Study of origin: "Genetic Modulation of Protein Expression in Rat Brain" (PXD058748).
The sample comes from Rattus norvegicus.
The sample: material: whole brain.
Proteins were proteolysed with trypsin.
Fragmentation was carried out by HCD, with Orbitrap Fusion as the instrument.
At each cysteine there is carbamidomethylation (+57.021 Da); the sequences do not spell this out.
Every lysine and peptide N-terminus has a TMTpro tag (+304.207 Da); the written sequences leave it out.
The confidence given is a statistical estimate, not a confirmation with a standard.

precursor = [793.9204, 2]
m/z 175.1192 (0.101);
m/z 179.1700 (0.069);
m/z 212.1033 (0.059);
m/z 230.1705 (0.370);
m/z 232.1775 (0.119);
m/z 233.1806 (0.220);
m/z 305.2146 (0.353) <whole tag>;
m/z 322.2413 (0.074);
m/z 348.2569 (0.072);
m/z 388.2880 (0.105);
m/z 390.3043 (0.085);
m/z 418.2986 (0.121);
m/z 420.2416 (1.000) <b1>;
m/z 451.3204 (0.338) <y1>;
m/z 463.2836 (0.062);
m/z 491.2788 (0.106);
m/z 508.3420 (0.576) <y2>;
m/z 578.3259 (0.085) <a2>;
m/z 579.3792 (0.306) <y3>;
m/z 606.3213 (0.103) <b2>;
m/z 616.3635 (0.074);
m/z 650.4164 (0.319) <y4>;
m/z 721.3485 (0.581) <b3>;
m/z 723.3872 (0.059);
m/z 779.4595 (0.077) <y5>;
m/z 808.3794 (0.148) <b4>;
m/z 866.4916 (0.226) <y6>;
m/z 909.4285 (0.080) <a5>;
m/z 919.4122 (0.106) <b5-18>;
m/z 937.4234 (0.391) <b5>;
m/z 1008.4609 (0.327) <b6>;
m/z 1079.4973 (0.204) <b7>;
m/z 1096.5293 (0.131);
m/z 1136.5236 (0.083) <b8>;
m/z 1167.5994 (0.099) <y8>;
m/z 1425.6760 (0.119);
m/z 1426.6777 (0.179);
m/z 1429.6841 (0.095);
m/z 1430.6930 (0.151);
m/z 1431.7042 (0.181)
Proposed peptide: DWDSEAAGK
How sure: almost certain, 99%
Other contenders: none found
Elemental formula: C57[13C]14H109N13[15N]4O23
Calculated monoisotopic mass: 1585.8233 Da
Explained intensity: 68%
Bonds covered: 8 of 8
Protein match: Cordon-bleu WH2 repeat protein-like 1 (Cobll1, A0ABK0LX00)
Location: 818-826
Residues the ladder does not order: none